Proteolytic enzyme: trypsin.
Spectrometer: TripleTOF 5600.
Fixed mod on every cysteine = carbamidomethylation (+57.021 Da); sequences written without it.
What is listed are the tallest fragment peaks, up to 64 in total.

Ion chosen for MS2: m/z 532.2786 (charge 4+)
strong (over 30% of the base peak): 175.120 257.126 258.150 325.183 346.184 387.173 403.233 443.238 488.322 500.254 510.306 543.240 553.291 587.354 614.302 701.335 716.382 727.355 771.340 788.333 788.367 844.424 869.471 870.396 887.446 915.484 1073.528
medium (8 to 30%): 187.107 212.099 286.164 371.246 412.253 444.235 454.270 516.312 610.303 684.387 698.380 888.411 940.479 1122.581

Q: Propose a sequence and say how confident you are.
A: LSAVEAIANAISVVSSNGPGNR (confidence 0.99)

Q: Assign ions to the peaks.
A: y1 at 175.120, y3 at 346.184, y4 at 443.238, y5 at 500.254, y6 at 614.302, y7 at 701.335, y8 at 788.367, y9 at 887.446, y11 at 1073.528, b7 at 684.387, b9 at 869.471, y8-NH3 at 771.340, y9-NH3 at 870.396, b6-H2O at 553.291, SV internal at 187.107, ANA internal at 257.126

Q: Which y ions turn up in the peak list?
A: y1, y3, y4, y5, y6, y7, y8, y9 and y11.